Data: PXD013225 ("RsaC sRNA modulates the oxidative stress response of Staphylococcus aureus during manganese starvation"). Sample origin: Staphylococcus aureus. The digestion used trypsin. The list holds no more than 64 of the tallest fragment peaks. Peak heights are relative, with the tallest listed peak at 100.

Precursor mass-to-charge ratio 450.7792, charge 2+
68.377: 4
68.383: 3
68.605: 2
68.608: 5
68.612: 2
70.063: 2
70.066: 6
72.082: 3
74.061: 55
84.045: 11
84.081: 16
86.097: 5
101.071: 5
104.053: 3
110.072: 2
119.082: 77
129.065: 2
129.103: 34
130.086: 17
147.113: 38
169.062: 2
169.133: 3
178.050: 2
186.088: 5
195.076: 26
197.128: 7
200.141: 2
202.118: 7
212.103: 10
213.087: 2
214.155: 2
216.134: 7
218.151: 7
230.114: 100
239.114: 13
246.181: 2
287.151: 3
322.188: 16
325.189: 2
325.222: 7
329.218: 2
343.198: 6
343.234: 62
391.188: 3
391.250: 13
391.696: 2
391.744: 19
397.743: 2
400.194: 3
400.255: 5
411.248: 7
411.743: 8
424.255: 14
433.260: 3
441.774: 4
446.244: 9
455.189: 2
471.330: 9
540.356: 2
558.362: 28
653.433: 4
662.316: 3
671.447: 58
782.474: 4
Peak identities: 147.113 = y1, 246.181 = y2, 343.234 = y3, 471.330 = y4, 558.362 = y5, 671.447 = y6, 400.255 = y7 2+, 230.114 = b2, 343.198 = b3, 129.103 = y1-H2O, 130.086 = y1-NH3, 325.222 = y3-H2O, 540.356 = y5-H2O, 653.433 = y6-H2O, 782.474 = y7-NH3, 391.250 = y7-H2O 2+, 391.744 = y7-NH3 2+, 212.103 = b2-H2O, 213.087 = b2-NH3, 325.189 = b3-H2O, 74.061 = a1, 202.118 = a2, 441.774 = p-H2O 2+, 169.133 = internal PV-CO, 197.128 = internal PV, 216.134 = internal SK, 329.218 = internal ISK, 70.066 = imm(P), 72.082 = imm(V), 84.045 = imm(Q-NH3), 84.081 = imm(K-NH3), 86.097 = imm(L/I), 101.071 = imm(Q)
Matches:
- TQISKPVK [near certain, 99%]
Modified residues: none; Formula: C40H73N11O12; Monoisotopic mass: 899.5440 Da; Precursor error: -0.2 ppm; Explained intensity: 70%; Cleavages seen: 7 of 7; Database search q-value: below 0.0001; From protein: Serine--tRNA ligase (serS, P61083); Measured neutral mass: 899.544 Da